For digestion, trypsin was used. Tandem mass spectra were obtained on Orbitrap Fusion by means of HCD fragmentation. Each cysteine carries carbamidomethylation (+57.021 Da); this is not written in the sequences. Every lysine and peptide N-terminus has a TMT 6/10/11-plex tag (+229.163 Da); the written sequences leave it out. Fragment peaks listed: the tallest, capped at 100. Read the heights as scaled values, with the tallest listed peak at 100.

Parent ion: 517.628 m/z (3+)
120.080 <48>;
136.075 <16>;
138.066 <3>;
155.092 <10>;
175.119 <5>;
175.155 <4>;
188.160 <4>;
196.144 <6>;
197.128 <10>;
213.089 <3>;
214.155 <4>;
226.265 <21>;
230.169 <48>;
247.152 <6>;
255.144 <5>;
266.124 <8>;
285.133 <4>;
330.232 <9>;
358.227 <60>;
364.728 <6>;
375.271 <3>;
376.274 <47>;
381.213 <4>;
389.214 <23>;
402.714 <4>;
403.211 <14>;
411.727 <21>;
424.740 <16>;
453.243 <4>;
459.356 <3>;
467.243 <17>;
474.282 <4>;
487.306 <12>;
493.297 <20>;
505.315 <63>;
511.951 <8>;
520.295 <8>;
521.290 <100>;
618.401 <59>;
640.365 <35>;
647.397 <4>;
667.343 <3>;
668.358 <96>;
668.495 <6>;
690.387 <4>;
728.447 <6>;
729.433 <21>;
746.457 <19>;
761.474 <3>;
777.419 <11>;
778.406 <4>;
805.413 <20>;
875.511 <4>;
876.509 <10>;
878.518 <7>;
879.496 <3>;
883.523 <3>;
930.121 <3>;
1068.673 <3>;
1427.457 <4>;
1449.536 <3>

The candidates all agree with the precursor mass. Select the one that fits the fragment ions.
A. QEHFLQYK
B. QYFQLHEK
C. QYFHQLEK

C; QYFHQLEK. Matched b and y ions per candidate: 2 for A, 6 for B and 11 for C.

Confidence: very high, 99%
Fragment annotation: 120.08 -> immonium F, 136.08 -> immonium Y, 230.17 -> whole tag, 266.12 -> int. HQ, 285.13 -> int. FH, 330.23 -> a1, 358.23 -> b1, 364.73 -> y4-H2O++, 376.27 -> y1, 403.21 -> b4++, 467.24 -> b5++, 487.31 -> y2-H2O, 493.30 -> a2, 505.32 -> y2, 511.95 -> precursor-NH3+++, 521.29 -> b2, 618.40 -> y3, 640.37 -> a3, 668.36 -> b3, 728.45 -> y4-H2O, 729.43 -> y4-NH3, 746.46 -> y4, 777.42 -> a4, 805.41 -> b4, 883.52 -> y5